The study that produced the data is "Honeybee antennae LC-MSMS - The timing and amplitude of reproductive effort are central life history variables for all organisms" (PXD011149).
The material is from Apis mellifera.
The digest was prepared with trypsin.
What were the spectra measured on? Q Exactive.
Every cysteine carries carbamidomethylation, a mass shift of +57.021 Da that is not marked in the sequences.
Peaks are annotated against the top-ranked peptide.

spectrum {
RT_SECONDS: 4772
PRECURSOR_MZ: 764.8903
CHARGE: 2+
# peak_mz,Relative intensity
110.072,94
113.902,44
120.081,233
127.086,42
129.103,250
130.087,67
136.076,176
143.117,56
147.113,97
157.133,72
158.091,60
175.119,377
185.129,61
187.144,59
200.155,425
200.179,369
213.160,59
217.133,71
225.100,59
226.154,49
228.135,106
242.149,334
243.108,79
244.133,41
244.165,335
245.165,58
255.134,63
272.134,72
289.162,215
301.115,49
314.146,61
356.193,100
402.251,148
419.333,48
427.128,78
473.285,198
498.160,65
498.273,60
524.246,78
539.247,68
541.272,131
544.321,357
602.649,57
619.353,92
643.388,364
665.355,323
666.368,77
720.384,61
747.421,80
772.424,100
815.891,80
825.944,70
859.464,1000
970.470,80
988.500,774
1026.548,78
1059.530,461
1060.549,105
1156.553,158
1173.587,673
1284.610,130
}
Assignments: 175.12: y1+ +R | 289.16: y2+ +N | 402.25: y3+ +L | 473.29: y4+ +A | 544.32: y5+ +A | 643.39: y6+ +V | 772.42: y7+ +E | 859.46: y8+ +S | 988.50: y9+ +E | 1059.53: y10+ +A | 1173.59: y11+ +N | 228.14: b2+ +(+43.01)-AL | 356.19: b3+ +Q | 541.27: b5+ +NA | 158.09: y1-NH3+ | 272.13: y2-NH3+ | 1156.55: y11-NH3+ | 1284.61: y12-NH3+ | 524.25: b5-NH3+ | 157.13: int. AL-CO | 185.13: int. AL | 242.15: int. LQ | 243.11: int. QN | 314.15: int. QNA
Putative peptide: (+43.01)-ALQNAESEVAALNR, probability 85%; else something else, probability 15%
Modifications: carbamylation on the N-terminus | Error: +1.3 ppm | Intensity explained: 60% | Cleavages seen: 12 of 13 | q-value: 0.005